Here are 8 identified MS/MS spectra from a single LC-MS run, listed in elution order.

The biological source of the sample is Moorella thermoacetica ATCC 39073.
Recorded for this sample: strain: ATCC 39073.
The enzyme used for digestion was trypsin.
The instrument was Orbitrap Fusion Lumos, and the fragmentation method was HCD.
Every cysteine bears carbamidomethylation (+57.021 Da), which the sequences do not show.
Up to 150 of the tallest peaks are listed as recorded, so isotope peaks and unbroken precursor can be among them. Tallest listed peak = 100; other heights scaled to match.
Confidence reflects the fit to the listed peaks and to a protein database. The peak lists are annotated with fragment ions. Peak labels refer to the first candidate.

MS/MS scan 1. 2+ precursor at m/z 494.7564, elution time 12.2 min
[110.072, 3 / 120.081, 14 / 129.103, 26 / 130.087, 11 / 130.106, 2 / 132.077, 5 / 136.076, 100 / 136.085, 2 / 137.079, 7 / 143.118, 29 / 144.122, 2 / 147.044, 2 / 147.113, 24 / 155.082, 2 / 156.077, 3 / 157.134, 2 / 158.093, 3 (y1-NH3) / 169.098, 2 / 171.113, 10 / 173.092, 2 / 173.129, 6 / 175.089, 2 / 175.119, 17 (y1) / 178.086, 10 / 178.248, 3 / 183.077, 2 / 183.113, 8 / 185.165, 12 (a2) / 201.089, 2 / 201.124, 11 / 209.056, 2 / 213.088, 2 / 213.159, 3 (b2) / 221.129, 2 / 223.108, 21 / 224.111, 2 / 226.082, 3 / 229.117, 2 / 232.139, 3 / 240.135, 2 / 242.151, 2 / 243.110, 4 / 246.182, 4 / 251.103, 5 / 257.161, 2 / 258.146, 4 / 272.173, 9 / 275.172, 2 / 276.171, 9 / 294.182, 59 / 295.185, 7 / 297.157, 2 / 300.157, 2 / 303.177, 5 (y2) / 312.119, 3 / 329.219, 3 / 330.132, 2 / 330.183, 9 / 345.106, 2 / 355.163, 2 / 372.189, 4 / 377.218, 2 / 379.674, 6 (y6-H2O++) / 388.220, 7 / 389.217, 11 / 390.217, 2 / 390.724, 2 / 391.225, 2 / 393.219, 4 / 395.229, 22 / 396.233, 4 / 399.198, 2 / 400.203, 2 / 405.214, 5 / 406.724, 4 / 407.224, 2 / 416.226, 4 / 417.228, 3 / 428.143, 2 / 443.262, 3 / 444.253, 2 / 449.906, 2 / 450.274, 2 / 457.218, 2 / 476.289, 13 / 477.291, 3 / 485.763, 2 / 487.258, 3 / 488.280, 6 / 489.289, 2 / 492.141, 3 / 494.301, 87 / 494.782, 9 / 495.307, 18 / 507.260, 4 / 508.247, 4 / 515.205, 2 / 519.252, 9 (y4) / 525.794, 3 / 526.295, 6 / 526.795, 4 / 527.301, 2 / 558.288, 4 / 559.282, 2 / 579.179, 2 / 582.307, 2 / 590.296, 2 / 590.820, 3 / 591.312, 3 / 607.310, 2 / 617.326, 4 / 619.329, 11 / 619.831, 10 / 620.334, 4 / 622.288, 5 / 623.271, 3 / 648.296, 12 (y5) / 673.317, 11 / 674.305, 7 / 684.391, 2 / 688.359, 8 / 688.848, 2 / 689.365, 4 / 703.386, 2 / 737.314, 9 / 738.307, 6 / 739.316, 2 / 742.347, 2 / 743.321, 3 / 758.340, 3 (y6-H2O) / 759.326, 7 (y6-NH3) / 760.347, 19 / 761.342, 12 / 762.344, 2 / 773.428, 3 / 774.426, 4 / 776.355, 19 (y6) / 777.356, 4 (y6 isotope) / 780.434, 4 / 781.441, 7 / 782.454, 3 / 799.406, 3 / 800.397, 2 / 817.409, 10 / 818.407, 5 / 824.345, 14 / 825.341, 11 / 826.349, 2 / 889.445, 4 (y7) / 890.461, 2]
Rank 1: VLQESEQR - 0.90
Molecular formula: C40H69N13O16
Protein's organism: Moorella thermoacetica
Neutral mass: 987.498 Da
Likely co-fragmented peptide: AVEAEVNQK, 2+, precursor 494.26. Ions: 147.113: y1, 171.113: b2, 275.172: y2, 300.157: b3, 389.217: y3, 488.280: y4, 617.326: y5, 688.359: y6, 817.409: y7

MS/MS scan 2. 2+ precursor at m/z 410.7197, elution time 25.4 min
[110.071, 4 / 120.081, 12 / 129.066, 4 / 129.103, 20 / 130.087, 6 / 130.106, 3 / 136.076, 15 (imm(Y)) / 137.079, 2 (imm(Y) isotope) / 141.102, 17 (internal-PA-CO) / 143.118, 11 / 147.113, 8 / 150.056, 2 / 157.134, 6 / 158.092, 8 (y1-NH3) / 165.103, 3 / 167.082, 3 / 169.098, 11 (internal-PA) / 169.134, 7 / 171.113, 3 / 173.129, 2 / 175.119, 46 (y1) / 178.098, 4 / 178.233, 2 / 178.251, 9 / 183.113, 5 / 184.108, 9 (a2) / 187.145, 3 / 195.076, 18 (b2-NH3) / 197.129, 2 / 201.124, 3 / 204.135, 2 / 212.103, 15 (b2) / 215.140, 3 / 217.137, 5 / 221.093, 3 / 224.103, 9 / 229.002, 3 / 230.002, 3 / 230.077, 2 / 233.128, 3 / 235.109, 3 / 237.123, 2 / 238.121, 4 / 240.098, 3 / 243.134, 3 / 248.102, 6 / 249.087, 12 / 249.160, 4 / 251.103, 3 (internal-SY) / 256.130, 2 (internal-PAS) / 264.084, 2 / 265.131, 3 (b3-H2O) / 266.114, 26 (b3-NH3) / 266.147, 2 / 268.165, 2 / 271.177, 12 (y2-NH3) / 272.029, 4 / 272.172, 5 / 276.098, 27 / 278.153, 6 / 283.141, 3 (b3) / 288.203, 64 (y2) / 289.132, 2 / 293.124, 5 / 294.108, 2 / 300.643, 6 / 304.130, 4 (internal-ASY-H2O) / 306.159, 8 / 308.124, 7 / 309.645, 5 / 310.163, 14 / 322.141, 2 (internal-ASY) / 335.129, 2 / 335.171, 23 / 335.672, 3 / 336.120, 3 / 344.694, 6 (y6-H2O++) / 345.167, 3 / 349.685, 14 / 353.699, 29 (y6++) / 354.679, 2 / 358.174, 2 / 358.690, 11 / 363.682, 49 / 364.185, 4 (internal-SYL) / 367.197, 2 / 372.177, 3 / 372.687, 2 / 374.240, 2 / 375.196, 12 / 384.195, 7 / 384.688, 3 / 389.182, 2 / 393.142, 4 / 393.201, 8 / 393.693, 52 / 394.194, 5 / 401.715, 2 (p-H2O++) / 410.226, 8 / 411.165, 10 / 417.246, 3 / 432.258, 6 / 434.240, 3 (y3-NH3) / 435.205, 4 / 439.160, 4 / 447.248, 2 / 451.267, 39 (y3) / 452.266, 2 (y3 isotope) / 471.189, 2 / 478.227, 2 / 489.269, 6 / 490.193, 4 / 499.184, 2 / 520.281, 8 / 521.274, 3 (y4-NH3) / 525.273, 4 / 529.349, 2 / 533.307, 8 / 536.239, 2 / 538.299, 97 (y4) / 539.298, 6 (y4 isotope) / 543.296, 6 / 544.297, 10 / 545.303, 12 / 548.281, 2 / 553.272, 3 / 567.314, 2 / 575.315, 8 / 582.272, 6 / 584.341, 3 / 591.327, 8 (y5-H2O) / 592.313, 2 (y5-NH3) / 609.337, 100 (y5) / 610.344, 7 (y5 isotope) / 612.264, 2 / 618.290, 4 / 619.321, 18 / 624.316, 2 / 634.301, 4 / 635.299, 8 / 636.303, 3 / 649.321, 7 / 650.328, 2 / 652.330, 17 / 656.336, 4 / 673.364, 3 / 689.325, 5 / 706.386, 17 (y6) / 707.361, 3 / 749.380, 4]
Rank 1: NPASYLR - 0.99
Molecular formula: C36H57N11O11
Neutral mass: 819.425 Da

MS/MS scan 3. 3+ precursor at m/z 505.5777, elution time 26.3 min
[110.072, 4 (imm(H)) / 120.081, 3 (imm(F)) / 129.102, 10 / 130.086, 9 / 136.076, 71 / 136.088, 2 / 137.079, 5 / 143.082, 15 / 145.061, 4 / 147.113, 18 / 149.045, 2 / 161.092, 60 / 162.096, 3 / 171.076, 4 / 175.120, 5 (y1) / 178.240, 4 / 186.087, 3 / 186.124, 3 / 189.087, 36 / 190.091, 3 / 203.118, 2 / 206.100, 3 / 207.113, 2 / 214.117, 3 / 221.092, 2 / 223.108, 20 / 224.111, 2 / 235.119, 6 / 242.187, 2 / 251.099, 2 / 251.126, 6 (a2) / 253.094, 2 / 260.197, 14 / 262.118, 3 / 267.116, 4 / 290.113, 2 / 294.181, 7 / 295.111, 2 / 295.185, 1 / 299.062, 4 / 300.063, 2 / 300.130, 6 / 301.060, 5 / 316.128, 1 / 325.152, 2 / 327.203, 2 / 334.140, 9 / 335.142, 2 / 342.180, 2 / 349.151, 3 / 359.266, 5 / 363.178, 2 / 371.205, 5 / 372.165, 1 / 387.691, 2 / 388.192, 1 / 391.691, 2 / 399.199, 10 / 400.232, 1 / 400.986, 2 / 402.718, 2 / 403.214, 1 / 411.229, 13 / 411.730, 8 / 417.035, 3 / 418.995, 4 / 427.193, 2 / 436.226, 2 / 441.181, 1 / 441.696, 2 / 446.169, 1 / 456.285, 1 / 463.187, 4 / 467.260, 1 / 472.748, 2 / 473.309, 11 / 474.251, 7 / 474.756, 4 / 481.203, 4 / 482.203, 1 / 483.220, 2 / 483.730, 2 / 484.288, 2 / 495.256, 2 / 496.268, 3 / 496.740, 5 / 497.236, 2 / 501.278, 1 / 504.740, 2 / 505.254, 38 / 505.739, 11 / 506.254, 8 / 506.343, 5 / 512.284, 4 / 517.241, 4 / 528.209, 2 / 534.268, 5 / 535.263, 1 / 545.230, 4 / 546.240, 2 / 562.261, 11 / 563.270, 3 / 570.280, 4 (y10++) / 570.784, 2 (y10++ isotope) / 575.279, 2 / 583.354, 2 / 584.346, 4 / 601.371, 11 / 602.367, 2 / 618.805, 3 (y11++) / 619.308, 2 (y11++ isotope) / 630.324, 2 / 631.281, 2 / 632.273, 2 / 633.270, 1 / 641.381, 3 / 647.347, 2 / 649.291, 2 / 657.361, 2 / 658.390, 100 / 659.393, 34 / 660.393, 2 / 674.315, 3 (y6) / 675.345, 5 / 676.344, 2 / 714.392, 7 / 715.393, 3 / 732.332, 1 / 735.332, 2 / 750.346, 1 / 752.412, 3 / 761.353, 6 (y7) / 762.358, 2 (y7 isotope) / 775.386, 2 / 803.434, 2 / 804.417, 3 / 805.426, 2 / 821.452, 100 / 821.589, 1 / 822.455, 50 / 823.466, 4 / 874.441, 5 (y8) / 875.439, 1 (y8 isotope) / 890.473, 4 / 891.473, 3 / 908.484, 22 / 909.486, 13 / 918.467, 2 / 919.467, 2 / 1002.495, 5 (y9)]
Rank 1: MFPHQLSGGEQQR - 0.90
Molecular formula: C64H99N21O20S
Neutral mass: 1513.711 Da

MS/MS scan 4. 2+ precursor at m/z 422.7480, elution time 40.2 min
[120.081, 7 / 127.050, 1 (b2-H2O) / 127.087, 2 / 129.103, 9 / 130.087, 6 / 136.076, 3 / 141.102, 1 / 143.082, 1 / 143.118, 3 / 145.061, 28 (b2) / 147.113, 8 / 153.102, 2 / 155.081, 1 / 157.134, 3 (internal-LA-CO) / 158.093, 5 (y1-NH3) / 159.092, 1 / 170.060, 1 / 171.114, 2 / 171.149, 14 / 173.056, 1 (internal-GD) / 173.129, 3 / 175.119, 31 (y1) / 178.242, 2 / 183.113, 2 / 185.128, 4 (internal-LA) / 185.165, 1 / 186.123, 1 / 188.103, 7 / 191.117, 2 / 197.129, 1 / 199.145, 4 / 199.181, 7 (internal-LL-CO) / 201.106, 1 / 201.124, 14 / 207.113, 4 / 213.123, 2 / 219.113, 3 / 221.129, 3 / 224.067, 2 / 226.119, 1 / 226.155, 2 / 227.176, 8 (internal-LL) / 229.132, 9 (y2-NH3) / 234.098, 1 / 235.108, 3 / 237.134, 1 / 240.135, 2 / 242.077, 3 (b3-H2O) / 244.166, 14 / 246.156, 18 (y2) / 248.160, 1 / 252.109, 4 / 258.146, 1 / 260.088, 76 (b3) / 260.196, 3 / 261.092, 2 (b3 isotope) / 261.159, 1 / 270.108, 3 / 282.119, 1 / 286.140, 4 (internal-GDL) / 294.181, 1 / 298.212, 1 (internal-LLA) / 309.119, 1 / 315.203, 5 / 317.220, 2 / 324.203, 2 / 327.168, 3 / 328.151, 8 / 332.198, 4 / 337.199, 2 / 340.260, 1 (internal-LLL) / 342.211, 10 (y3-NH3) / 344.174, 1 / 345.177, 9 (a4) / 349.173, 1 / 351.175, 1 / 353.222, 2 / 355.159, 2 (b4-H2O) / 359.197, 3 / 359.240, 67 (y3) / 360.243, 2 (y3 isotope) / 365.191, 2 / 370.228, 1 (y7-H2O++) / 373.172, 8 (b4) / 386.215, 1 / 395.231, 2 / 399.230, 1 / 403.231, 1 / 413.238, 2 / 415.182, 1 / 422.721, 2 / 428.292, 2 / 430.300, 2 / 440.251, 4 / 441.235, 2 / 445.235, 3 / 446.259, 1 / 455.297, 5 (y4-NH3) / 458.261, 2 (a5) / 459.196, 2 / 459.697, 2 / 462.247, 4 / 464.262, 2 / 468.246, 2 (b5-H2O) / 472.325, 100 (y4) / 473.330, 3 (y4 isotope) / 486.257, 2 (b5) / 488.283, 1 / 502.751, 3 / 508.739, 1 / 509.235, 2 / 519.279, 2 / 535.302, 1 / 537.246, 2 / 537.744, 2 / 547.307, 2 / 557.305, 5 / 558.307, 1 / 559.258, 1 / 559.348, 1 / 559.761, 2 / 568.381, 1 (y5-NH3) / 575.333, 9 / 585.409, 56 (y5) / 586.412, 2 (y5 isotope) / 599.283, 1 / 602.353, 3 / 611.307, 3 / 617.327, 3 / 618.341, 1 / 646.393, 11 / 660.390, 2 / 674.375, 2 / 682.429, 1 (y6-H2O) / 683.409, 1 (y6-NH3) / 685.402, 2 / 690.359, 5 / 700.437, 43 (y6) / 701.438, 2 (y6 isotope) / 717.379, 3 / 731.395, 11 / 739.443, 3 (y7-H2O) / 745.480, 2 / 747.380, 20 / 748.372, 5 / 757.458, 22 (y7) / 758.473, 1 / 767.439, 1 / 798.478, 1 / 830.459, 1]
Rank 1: SGDLLLAR - 0.99
Molecular formula: C36H65N11O12
Neutral mass: 843.481 Da

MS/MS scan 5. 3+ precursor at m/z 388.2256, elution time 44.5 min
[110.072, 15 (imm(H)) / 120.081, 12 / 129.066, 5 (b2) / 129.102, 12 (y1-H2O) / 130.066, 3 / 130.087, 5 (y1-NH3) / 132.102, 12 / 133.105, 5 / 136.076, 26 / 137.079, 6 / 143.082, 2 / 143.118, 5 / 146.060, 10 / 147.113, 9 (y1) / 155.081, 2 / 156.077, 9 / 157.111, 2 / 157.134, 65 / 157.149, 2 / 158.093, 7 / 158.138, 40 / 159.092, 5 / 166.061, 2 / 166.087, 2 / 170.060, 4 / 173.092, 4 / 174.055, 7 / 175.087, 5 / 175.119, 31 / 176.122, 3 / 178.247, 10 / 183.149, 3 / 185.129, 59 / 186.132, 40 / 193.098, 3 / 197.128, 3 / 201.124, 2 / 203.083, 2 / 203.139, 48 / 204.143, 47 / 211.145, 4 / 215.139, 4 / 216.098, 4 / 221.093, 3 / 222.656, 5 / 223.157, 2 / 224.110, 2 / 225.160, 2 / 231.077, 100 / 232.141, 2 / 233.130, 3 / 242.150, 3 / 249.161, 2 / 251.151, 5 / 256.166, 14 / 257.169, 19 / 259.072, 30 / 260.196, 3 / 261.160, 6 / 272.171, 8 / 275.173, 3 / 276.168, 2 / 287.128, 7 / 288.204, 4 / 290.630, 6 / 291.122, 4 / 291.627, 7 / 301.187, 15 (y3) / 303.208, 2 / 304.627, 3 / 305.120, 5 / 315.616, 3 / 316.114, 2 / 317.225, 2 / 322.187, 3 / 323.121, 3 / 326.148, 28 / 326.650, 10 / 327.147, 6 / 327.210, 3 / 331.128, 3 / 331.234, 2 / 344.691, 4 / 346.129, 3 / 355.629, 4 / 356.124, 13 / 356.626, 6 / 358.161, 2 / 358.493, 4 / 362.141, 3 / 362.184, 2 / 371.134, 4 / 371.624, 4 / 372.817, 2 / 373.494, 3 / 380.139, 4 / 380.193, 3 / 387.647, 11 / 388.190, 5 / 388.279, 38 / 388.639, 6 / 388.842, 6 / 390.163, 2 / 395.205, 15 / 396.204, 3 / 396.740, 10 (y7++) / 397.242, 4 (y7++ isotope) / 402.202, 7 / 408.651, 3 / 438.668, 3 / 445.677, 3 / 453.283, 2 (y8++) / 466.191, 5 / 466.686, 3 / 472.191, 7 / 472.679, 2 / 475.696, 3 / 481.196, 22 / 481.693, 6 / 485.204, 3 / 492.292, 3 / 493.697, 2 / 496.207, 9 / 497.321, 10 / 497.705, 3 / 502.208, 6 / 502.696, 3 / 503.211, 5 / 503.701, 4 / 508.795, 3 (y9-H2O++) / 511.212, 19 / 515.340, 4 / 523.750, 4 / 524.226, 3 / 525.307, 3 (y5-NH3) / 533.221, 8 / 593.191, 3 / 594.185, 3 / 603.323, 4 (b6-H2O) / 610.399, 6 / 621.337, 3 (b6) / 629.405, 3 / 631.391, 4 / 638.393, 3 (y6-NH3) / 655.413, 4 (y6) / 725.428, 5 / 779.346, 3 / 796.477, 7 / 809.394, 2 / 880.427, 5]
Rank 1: GAELHLQLPGK - 0.90
Molecular formula: C52H87N15O15
Neutral mass: 1161.655 Da

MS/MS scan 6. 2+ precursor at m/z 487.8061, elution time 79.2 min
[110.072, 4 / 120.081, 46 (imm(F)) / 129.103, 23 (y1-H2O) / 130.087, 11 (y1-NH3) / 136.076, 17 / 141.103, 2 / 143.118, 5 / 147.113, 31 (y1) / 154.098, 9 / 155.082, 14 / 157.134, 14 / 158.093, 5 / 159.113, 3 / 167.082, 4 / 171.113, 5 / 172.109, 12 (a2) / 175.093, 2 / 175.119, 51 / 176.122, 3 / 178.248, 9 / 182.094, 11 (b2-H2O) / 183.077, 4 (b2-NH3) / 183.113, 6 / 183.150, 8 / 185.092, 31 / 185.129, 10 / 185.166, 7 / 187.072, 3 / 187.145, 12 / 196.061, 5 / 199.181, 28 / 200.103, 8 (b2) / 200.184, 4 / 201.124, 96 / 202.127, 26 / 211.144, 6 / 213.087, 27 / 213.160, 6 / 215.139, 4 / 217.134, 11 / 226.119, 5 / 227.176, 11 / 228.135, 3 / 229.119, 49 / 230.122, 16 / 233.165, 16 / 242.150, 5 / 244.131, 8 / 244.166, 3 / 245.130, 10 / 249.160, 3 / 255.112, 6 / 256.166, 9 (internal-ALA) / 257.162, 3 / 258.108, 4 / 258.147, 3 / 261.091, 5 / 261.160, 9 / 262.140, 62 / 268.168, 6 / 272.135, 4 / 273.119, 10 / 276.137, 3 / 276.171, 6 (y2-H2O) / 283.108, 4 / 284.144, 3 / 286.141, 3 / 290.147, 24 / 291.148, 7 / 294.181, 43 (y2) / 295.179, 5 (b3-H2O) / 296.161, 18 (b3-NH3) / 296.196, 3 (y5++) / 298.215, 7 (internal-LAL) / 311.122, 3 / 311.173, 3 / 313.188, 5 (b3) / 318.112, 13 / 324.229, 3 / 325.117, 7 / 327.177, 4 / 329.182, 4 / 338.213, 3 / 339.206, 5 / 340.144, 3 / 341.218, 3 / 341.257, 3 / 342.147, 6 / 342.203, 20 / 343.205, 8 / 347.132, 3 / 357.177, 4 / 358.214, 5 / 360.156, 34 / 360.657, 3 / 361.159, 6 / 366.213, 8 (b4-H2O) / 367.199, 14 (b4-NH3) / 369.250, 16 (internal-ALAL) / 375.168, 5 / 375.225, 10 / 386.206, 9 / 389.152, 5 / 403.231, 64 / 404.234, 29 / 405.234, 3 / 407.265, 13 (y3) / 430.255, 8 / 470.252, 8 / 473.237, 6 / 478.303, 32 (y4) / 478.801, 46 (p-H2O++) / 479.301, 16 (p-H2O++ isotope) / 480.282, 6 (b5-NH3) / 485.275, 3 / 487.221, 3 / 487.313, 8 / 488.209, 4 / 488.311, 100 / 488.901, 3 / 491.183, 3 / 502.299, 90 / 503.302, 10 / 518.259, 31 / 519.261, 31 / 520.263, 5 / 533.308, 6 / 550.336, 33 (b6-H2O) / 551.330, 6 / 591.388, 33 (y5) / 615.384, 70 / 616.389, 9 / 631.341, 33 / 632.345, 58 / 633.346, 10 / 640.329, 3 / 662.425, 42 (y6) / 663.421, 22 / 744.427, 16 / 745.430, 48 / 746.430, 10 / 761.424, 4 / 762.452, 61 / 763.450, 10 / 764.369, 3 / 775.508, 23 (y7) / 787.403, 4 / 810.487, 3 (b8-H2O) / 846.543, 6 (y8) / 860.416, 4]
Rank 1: QALALAIFK - 0.99
Molecular formula: C47H79N11O11
Neutral mass: 973.598 Da
Likely co-fragmented peptide: DLLLDIDR, 2+, precursor 486.77. Ions: 175.119: y1, 229.119: b2, 290.147: y2, 342.203: b3, 403.231: y3, 518.259: y4, 631.341: y5, 744.427: y6

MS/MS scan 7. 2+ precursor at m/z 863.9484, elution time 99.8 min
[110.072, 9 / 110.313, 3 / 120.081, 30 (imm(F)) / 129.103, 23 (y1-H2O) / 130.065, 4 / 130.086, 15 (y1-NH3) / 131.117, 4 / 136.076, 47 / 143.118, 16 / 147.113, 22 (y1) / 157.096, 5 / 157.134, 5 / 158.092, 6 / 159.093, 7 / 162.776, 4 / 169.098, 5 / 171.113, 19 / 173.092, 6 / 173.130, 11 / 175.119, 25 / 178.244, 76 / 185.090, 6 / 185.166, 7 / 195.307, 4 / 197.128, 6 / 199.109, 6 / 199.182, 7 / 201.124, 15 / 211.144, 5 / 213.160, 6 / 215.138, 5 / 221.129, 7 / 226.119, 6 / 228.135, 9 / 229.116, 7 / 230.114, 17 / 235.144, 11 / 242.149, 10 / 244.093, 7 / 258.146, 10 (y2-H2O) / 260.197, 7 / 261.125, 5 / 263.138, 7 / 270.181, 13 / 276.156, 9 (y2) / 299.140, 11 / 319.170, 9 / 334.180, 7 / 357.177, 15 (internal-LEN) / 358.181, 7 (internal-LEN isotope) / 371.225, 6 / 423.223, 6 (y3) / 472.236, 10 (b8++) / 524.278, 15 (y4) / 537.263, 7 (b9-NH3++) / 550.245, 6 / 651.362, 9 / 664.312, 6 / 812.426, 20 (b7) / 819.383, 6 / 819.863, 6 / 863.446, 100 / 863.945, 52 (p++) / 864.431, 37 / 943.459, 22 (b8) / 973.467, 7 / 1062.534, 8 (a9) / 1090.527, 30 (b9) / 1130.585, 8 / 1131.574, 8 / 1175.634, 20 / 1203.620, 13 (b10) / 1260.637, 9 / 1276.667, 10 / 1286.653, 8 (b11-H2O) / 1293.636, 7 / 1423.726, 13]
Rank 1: RGELLENMFITFEK - 0.99
Molecular formula: C78H123N19O23S
Neutral mass: 1725.882 Da

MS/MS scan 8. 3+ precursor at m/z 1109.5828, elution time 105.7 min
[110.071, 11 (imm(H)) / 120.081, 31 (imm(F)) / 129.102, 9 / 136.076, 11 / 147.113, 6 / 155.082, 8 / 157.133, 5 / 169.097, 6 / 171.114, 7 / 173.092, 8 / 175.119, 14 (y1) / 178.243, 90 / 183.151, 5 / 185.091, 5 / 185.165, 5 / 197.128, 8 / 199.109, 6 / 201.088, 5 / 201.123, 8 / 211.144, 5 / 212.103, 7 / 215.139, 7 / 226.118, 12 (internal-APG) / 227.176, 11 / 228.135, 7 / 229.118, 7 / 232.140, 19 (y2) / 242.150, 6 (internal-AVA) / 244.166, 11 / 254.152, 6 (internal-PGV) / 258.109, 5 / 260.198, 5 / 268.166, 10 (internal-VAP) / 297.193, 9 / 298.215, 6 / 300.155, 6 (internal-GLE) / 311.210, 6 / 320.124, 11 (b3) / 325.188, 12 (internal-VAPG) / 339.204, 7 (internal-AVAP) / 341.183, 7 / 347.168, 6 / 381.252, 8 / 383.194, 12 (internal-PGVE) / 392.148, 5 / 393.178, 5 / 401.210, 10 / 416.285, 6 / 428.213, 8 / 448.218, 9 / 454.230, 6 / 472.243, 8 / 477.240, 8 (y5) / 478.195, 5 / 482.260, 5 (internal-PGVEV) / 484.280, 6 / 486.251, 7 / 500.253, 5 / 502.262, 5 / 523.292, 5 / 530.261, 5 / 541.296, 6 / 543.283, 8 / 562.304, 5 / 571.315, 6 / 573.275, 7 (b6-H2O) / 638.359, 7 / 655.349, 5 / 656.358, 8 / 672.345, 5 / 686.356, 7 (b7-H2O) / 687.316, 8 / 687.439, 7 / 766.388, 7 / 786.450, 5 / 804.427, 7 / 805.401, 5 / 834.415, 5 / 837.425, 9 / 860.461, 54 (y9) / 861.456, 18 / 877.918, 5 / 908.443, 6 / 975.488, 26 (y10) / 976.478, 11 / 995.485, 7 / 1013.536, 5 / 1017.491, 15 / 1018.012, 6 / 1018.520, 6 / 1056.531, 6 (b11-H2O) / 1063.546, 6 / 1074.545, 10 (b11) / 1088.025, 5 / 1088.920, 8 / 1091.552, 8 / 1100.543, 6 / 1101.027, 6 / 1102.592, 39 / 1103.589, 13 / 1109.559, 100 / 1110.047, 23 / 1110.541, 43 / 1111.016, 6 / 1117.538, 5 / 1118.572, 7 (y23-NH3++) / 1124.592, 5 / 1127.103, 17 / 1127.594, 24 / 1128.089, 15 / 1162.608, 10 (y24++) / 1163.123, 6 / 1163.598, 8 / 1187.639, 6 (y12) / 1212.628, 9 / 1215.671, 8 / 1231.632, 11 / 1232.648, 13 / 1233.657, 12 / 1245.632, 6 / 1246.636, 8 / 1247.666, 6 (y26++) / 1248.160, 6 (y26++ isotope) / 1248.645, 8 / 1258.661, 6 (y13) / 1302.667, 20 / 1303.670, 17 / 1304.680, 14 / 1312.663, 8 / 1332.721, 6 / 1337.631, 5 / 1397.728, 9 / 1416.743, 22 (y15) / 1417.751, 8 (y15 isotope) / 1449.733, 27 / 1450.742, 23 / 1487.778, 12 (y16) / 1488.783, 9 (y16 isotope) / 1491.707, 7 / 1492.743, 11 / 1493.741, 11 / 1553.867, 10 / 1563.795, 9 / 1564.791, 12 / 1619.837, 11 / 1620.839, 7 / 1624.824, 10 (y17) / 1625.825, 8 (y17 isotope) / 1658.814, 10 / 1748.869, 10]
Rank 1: GDFITGLEAVAPGVEVFHAGTALVDGQVVTSGGR - 0.90
Molecular formula: C147H232N40O48
Protein's organism: Moorella thermoacetica
Neutral mass: 3325.727 Da